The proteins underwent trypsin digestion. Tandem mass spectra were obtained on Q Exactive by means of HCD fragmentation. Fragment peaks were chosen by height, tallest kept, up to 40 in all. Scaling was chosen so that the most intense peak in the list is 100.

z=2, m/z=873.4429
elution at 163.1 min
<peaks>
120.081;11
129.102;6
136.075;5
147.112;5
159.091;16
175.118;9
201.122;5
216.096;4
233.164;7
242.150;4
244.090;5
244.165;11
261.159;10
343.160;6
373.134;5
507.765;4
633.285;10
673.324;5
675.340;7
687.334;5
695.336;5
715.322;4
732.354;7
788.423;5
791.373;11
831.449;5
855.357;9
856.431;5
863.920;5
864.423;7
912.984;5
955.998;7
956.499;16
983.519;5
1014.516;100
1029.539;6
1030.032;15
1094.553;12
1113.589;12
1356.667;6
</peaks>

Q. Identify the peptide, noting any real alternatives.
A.
1. LFENEVPEIQEGSVR | very likely

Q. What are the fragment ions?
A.
120.08,imm. F
175.12,y1
216.10,int EN-CO
233.16,a2
242.15,int IQ
244.09,int EN
261.16,b2
343.16,int NEV
373.13,int ENE
507.77,y9(2+)
633.29,b5
675.34,y6
715.32,b6-NH3
732.35,b6
788.42,y7
864.42,precursor-H2O(2+)
1014.52,y9
1113.59,y10
1356.67,y12

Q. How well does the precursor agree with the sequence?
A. The error is +4.6 ppm relative to the theoretical m/z of 873.4389.

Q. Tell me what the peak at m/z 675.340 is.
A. That peak, m/z 675.340, is y6: the last 6 residues (QEGSVR), charge 1+.

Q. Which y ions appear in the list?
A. y1, y6, y7, y9, y10 and y12.

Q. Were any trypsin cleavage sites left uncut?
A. No site was missed.